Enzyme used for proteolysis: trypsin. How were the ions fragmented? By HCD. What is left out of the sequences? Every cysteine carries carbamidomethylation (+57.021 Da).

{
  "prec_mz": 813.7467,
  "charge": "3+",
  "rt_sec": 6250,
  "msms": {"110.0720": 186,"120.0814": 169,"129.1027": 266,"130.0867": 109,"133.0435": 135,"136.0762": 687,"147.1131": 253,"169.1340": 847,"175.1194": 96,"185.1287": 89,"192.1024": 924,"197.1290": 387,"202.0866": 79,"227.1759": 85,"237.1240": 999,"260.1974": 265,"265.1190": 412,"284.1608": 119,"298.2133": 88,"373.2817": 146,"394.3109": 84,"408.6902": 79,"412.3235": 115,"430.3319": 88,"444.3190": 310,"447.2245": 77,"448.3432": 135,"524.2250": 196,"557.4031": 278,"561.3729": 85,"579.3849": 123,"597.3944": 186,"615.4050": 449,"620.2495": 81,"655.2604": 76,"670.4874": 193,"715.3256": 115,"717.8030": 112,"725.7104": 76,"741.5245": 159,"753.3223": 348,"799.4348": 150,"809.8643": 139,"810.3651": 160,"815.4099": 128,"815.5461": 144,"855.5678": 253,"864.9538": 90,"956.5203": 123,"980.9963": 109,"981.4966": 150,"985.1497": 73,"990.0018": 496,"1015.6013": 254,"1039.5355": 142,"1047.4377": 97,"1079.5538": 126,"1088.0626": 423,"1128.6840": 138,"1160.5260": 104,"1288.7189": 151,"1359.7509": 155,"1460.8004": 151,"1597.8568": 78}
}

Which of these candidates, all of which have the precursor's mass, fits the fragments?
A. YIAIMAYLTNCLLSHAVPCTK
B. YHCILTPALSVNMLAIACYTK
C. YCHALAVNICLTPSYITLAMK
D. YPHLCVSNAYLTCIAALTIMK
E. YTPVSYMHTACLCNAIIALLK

Answer E: YTPVSYMHTACLCNAIIALLK. How many b and y ions match? 1 for A, 1 for B, 1 for C, 1 for D and 20 for E.

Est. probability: 99%
Peak labels: 237.12: a2, 169.13: int PV-CO, 136.08: Imm-Y, 990.00: y17++, 1088.06: y19++, 265.12: b2, 197.13: int PV, 444.32: y4, 557.40: y5, 129.10: y1-H2O, 260.20: y2, 1015.60: y9, 147.11: y1, 855.57: y8, 670.49: y6, 110.07: Imm-H, 741.52: y7, 1359.75: y12, 1460.80: y13, 1288.72: y11, 799.43: y14++, 981.50: y17-NH3++, 373.28: y3, 1039.54: y18++, 1128.68: y10, 133.04: Imm-C(cam), 1079.55: y19-NH3++, 284.16: int PVS, 715.33: int PVSYMH, 130.09: y1-NH3, 981.00: y17-H2O++, 864.95: y15++, 185.13: int AI, 298.21: int AII, 227.18: int II, 1597.86: y14, 447.22: int PVSY, 725.71: y19+++